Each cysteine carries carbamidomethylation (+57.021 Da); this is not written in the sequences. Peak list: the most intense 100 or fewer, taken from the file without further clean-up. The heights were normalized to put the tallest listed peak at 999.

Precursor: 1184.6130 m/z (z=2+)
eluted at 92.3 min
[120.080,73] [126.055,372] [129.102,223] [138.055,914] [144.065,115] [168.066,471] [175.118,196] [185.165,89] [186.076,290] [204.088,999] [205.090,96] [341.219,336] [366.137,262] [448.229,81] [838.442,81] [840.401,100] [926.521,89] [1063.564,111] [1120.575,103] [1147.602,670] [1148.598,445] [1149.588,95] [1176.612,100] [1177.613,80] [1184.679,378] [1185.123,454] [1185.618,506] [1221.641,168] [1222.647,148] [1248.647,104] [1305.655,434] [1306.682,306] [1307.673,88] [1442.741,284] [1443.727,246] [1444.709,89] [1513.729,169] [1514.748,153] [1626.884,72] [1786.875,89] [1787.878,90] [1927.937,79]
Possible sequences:
#1 LVQLQCLAHGTPPLTYQWSR | 0.99
Molecular formula: C107H166N30O29S; Intensity explained: 37%; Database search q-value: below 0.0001; Measured neutral mass: 2367.211 Da; Residues the ladder does not order: L1-Q3, L4-Q5, C6-L7, P12-L14, T15-Q17, W18-S19
Peak identities: [(175.12, "y1"), (185.17, "a2"), (341.22, "b3"), (448.23, "y3"), (838.44, "b7-NH3"), (840.40, "y6"), (926.52, "b8"), (1063.56, "b9"), (1120.58, "b10"), (1147.60, "y9"), (1148.60, "y9 M+1"), (1221.64, "b11"), (1222.65, "b11 M+1"), (1248.65, "y10"), (1305.66, "y11"), (1442.74, "y12"), (1513.73, "y13"), (1786.88, "y15"), (1787.88, "y15 M+1")]

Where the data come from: This sample is of Rattus norvegicus origin. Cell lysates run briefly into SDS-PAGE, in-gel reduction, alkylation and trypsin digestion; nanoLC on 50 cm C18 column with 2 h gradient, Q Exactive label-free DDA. Peptides were generated by digestion with trypsin. Instrument = Q Exactive.